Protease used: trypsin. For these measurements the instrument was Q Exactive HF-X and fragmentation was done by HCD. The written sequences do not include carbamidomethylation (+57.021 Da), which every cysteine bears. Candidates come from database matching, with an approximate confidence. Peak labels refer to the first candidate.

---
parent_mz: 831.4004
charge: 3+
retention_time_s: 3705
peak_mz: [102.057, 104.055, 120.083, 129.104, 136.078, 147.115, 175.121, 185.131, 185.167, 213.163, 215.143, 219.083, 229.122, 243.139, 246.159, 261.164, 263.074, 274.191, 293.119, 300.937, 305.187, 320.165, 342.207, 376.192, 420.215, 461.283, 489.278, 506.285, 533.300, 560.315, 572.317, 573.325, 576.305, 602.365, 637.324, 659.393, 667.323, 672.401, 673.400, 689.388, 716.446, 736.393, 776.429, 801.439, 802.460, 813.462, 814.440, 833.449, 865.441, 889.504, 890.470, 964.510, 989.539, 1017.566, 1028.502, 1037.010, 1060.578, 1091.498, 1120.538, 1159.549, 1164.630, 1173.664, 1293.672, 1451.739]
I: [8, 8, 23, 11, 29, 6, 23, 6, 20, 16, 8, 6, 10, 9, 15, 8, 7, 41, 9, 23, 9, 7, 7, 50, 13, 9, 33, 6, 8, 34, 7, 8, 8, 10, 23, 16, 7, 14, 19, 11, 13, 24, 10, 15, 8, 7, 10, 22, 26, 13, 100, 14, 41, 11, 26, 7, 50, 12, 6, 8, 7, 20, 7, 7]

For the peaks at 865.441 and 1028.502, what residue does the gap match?
A difference of 163.061 is observed; it matches tyrosine (Y), residue mass 163.063.

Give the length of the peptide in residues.
The peptide is 20 residues long.

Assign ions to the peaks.
175.121 y1, 246.159 y2, 506.285 y4, 637.324 y5, 736.393 y6, 865.441 y7, 1028.502 y8, 1159.549 y9, 263.074 b2, 1091.498 b9, 667.323 b11++, 573.325 y5-CH4SO, 801.439 y7-CH4SO, 964.510 y8-CH4SO, 102.057 imm E, 104.055 imm M, 136.078 imm Y

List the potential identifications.
DM[Oxidation]ELDKETLLEMYEVMLM[Oxidation]AR - very likely
Further peaks fit a co-eluting peptide: IDFLLAVGGGSVIDGTK/2 at m/z 831.47, with 147.115 y1, 229.122 b2, 305.187 y3, 376.192 b3, 420.215 y4, 489.278 b4, 533.300 y5, 602.365 b5, 673.400 b6, 776.429 y8, 833.449 y9, 890.470 y10, 989.539 y11, 1060.578 y12, 1173.664 y13